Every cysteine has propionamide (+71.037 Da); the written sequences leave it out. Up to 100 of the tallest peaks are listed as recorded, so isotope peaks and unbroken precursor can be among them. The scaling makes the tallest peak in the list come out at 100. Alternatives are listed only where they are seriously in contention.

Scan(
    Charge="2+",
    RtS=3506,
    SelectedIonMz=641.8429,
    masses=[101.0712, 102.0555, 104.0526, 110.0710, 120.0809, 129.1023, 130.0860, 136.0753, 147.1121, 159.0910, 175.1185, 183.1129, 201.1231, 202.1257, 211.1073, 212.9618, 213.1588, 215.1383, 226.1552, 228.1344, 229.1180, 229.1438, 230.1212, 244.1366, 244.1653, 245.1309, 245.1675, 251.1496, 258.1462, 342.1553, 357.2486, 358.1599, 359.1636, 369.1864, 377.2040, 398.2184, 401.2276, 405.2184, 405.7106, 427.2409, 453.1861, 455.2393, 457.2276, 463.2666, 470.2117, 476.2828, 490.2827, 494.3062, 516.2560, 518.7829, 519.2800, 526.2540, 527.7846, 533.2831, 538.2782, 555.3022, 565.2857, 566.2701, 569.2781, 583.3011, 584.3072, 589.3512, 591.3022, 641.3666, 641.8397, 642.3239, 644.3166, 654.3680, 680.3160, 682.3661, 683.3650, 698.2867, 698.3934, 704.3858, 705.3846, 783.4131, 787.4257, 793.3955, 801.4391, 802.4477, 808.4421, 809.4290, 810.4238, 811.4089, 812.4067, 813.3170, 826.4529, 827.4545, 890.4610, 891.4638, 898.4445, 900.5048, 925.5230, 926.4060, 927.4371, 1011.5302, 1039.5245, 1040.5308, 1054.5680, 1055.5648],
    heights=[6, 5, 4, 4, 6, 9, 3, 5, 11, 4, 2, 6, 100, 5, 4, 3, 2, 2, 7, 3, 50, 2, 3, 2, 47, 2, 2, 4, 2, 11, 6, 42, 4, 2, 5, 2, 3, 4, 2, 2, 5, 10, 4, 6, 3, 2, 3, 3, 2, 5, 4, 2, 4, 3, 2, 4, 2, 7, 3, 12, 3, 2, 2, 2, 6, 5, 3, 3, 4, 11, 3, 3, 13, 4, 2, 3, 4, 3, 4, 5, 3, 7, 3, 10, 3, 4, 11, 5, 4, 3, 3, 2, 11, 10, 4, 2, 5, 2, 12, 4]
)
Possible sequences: {"DIEVQGFHIPK": "99%"}
Modified residues: none; Chemical formula: C59H91N15O17; Calculated monoisotopic mass: 1281.6717 Da; Cleavages seen: 8 of 10
What each peak is: 101.0712 (Q immonium), 102.0555 (E immonium), 110.0710 (H immonium), 120.0809 (F immonium), 129.1023 (y1-H2O), 130.0860 (y1-NH3), 147.1121 (y1), 201.1231 (a2), 202.1257 (a2 13C), 211.1073 (b2-H2O), 226.1552 (y2-H2O), 228.1344 (internal VQ), 229.1180 (b2), 230.1212 (b2 13C), 244.1653 (y2), 245.1675 (y2 13C), 251.1496 (internal HI), 342.1553 (internal GFH), 357.2486 (y3), 358.1599 (b3), 359.1636 (b3 13C), 398.2184 (internal FHI), 405.2184 (y7-NH3++), 455.2393 (internal GFHI), 457.2276 (b4), 463.2666 (y8++), 470.2117 (internal QGFH), 494.3062 (y4), 518.7829 (y9-H2O++), 519.2800 (y9-H2O++ 13C), 527.7846 (y9++), 641.8397 (prec++), 698.3934 (y6), 809.4290 (y7-NH3), 826.4529 (y7), 827.4545 (y7 13C), 925.5230 (y8), 1039.5245 (b9), 1040.5308 (b9 13C), 1054.5680 (y9), 1055.5648 (y9 13C)
Another precursor seems to contribute: RPDFQTTGQWDVITEK/3 at m/z 640.98, with 369.1864 (b3), 377.2040 (y3), 490.2827 (y4), 516.2560 (b4), 589.3512 (y5), 644.3166 (b5), 890.4610 (y7)

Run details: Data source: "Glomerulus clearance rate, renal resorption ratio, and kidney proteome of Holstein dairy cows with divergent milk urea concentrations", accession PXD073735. Origin (species): Bos taurus. Experimental condition: strain: German Holstein; material: kidney cortex and medulla; medium: total mixed ration, 15% crude protein. Digestion of the proteins employed trypsin. Spectrometer: Q Exactive HF.